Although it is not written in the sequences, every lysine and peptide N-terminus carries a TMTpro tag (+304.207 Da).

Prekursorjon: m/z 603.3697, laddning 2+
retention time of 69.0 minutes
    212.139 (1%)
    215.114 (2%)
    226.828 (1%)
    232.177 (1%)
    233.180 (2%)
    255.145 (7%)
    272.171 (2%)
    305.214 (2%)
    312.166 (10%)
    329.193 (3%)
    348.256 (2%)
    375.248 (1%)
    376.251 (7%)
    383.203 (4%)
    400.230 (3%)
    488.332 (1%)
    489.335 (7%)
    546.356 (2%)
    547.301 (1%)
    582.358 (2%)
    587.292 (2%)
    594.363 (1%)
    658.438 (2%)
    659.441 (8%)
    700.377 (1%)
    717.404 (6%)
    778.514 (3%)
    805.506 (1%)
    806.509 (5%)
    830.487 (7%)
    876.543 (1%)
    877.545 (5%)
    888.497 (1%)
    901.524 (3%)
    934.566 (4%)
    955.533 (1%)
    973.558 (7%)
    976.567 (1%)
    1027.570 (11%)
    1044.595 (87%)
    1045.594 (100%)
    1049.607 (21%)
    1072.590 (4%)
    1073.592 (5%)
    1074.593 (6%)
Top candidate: ALIGFAGPR
Confidence in the match: very strong
Competing matches: -
Monoisotopic mass: 1204.7253 Da
Explained intensity: 25%
Backbone bonds with an ion: 6 of 8
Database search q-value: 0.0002
Residues the ladder does not order: I3-G4, P8-R9
Identified fragments:
| m/z | ion |
|---|---|
| 255.145 | y2-NH3 |
| 272.171 | y2 |
| 305.214 | cleaved tag |
| 312.166 | y3-NH3 |
| 329.193 | y3 |
| 348.256 | a1 |
| 376.251 | b1 |
| 383.203 | y4-NH3 |
| 400.230 | y4 |
| 489.335 | b2 |
| 547.301 | y5 |
| 587.292 | y6-NH3 |
| 594.363 | prec-H2O^2 |
| 659.441 | b4 |
| 700.377 | y7-NH3 |
| 717.404 | y7 |
| 778.514 | a5 |
| 806.509 | b5 |
| 830.487 | y8 |
| 877.545 | b6 |
| 934.566 | b7 |

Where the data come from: Peptides were produced with trypsin as the protease. The mass spectrometer was Orbitrap Fusion Lumos.